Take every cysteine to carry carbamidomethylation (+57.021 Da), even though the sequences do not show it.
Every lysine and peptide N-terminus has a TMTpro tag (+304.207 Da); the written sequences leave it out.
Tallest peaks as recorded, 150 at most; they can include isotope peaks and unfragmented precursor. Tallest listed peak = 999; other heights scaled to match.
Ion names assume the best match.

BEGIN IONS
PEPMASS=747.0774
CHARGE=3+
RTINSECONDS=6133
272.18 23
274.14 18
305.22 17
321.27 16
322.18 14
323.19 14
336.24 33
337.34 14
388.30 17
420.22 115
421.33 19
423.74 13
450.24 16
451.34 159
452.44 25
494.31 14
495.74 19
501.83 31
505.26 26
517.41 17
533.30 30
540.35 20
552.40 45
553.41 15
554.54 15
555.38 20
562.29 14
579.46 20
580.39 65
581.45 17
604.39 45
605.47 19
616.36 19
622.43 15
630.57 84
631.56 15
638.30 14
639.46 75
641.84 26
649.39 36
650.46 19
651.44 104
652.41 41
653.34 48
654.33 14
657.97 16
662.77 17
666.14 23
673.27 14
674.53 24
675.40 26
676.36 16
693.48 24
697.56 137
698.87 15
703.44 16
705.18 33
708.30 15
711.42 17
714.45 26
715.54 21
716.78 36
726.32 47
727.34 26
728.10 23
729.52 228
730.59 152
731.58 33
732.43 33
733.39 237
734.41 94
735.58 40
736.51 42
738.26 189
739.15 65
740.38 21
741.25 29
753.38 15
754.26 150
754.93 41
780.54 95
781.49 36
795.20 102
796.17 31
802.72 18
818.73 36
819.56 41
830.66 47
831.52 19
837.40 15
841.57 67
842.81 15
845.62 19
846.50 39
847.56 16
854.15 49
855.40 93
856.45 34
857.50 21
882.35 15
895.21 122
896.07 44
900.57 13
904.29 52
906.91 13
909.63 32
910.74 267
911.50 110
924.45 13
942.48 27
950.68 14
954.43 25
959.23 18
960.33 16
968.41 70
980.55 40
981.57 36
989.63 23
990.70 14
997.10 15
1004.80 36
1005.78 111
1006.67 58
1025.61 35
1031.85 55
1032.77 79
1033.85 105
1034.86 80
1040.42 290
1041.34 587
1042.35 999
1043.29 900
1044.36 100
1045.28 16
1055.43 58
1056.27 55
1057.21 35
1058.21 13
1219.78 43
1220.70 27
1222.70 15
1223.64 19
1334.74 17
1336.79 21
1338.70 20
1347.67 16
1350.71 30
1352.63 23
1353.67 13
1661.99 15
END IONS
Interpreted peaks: y13^2+ (910.74) | b4 (733.39) | y1 (451.34) | y10^2+ (754.26) | y9^2+ (697.56) | b13^2+ (895.21) | b1 (420.22) | y3 (651.44) | b11^2+ (795.20) | y4 (780.54) | b4 isotope (734.41) | b8^2+ (630.57) | y2 (580.39) | y12^2+ (854.15) | b3 (604.39) | y3 isotope (652.41) | y6 (980.55) | b5 (846.50) | y4 isotope (781.49) | y5 (909.63) | b6^2+ (501.83) | b2 (533.30) | a2 (505.26) | y1 isotope (452.44) | b1 isotope (421.33) | b3 isotope (605.47) | y2 isotope (581.45) | b5 isotope (847.56)
Assignment: DIAELRQEAEEAEK - very high
Calculated mass: 2238.1989 Da; Precursor mass error: +5.1 ppm; Share of listed intensity explained: 24%; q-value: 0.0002; From protein: Zinc finger protein 318 (ZNF318, Q5VUA4); Residues: 955-968; Species: Homo sapiens; Order taken from the database: Q7-E8

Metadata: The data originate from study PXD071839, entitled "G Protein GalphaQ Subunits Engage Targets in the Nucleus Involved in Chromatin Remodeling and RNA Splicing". Taxon: Homo sapiens. The sample: strain: HEK293A; material: cells; extract: streptavidin pulldown of biotinylated proteins; multiplexed conditions: Galphaq(Q209L)-TurboID, Galphaq(wild type)-TurboID, TurboID-CaaX control. The proteins were cleaved with trypsin. Instrument: Orbitrap Fusion, CID. Low-resolution MS/MS; allow 0.5 m/z on fragment masses.